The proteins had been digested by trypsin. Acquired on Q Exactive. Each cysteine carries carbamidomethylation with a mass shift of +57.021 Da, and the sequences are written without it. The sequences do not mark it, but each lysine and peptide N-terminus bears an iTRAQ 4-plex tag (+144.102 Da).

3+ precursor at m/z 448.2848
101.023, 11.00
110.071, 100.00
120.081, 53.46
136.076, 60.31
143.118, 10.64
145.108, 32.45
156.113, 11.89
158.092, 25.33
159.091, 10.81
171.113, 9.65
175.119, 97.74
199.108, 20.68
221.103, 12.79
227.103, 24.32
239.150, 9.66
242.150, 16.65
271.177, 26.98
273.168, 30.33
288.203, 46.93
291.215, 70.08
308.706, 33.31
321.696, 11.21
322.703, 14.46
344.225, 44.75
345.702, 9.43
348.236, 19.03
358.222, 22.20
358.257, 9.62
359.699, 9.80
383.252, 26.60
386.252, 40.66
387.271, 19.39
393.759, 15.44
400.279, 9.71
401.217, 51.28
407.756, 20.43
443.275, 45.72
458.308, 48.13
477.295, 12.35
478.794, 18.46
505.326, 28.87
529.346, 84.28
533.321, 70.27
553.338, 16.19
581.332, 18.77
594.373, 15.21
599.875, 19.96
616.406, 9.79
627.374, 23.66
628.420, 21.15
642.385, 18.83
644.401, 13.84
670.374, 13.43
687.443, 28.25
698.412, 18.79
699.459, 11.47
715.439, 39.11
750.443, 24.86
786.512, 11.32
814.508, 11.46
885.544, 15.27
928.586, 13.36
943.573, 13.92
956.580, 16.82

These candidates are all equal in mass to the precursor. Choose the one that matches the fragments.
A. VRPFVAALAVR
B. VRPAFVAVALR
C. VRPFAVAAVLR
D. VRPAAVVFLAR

Answer: C

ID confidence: very high, 99%
Ions assigned:
ion	m/z
immonium F	120.081
AV-28 internal	143.118
tag ion	145.108
y1-17	158.092
AV internal	171.113
y1	175.119
AVA internal	242.150
y2-17	271.177
y2	288.203
b4^2+	322.703
b5^2+	358.222
b2-17	383.252
y3	387.271
b2	400.279
b6^2+	407.756
b7^2+	443.275
y4	458.308
b8^2+	478.794
y5	529.346
a4	616.406
b4-17	627.374
y6	628.420
b4	644.401
a5	687.443
b5-17	698.412
b5	715.439
a6	786.512
b6	814.508
b7	885.544
a8	928.586
y9	943.573
b8	956.580